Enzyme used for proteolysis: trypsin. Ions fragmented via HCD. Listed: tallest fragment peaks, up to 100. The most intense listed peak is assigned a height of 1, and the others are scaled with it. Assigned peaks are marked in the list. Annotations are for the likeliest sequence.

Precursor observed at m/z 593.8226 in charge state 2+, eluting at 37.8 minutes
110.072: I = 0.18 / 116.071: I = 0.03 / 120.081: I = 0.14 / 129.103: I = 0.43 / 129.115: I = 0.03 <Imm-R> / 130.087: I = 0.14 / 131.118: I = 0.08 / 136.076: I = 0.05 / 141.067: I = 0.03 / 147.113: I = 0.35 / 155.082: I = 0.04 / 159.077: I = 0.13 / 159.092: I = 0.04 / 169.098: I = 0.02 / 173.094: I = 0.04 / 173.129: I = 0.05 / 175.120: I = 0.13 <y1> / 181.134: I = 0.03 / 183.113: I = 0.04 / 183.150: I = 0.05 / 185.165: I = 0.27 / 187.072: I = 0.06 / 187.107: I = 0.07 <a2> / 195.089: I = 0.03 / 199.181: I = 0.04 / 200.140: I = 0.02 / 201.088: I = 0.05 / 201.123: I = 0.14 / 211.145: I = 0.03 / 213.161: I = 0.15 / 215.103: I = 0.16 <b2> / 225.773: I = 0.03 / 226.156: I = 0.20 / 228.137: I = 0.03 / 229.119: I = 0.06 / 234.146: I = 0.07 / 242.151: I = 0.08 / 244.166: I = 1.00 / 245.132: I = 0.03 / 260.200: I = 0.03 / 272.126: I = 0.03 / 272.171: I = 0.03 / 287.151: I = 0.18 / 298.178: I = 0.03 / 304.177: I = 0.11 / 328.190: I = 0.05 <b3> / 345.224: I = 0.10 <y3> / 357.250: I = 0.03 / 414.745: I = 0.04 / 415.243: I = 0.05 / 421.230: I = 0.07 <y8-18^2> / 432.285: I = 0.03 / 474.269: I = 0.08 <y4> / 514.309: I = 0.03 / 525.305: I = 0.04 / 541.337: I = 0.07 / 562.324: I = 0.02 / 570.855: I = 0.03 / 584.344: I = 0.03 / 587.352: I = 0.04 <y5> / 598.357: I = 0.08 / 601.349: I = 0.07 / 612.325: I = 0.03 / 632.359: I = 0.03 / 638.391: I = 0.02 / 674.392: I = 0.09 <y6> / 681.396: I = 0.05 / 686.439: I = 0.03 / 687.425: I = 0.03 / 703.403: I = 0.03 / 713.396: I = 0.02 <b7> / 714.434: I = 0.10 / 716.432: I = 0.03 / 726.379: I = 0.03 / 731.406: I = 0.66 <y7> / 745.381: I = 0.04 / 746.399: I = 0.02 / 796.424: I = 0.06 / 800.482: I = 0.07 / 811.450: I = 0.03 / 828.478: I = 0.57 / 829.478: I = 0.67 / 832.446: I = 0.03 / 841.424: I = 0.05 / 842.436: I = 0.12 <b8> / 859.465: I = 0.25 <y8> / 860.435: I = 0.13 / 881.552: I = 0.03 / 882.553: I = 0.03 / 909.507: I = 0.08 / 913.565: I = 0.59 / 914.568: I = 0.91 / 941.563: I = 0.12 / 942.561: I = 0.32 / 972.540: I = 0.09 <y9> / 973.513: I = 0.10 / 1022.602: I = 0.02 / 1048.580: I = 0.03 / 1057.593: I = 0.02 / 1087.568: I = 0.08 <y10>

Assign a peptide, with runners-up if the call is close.
VDLQGSIEAVR (confidence 0.99)

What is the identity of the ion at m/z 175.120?
Peak m/z 175.120 -> y1: the last residue (R), charge 1+.